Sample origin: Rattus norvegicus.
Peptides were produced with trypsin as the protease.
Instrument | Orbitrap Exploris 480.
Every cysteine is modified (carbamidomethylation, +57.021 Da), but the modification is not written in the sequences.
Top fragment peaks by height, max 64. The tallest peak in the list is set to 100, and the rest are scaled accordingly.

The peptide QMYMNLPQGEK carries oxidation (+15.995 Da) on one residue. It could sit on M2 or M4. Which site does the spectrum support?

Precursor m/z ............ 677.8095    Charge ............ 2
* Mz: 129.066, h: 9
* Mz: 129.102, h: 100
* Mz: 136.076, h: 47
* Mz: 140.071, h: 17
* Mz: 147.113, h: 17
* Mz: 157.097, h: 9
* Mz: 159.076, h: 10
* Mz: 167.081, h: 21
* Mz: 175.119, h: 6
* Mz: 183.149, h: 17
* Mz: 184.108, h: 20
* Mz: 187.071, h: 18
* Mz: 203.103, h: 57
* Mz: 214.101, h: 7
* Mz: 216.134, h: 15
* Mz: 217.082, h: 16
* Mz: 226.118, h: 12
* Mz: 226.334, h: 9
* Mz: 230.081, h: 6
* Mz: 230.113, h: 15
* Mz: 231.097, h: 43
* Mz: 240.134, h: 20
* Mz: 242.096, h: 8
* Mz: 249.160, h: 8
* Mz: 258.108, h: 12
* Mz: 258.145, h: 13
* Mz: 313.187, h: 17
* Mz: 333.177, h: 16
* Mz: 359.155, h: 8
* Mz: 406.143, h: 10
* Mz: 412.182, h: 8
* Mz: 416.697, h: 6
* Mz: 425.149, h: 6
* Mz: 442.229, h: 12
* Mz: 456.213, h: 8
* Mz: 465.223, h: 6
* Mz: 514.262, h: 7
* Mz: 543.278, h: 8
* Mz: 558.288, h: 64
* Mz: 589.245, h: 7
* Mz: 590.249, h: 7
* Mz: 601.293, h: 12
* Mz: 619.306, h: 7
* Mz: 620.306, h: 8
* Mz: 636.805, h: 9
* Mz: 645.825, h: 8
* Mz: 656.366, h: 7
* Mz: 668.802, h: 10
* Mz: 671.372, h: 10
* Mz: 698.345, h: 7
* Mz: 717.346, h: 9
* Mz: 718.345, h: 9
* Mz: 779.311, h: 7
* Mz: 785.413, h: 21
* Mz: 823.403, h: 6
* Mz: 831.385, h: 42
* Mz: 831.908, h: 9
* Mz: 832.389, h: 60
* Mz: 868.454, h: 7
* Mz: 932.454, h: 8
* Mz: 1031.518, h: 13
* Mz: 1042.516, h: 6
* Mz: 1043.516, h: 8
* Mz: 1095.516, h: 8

y8 at 932.454 and y9 at 1095.516 will fit M4 but will not fit M2. Modification site M4, peptide QMYM[Oxidation]NLPQGEK.

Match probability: 99%
Ion assignments: 147.113 y1 +K; 333.177 y3 +GE; 558.288 y5 +PQ; 671.372 y6 +L; 785.413 y7 +N; 932.454 y8 +M[Oxidation]; 1095.516 y9 +Y; 129.102 y1-H2O; 258.145 y2-H2O; 868.454 y8-CH4SO; 1031.518 y9-CH4SO; 242.096 b2-H2O; 406.143 b3-NH3; 668.802 precursor-H2O++; 412.182 int. PQGE; 425.149 int. YM[Oxidation]N; 136.076 Imm-Y